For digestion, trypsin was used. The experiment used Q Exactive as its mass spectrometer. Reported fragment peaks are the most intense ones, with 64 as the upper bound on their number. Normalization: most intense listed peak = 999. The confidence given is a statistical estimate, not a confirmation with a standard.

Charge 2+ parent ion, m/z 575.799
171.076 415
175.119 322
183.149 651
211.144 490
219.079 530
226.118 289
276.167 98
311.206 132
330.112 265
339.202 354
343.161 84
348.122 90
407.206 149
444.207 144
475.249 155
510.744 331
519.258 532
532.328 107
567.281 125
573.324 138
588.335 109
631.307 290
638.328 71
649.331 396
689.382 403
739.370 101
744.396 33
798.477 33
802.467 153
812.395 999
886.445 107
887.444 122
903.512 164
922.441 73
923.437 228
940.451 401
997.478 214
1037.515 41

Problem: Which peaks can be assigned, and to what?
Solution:
y4: 407.206
y6: 649.331
y7: 812.395
y8: 940.451
y9: 1037.515
b2: 211.144
b3: 339.202
b5: 631.307
b6: 744.396
y8-H2O: 922.441
y8-NH3: 923.437
a2: 183.149
a3: 311.206
precursor-NH3++: 567.281
internal-PQ: 226.118

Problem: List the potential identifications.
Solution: LPQYEITISS
Certainty: 85%
Another precursor seems to contribute: DMTITLNDVK, 2+, precursor 575.29. Ions: b3 348.122, y4 475.249, y5 588.335, y6 689.382, y7 802.467, y8 903.512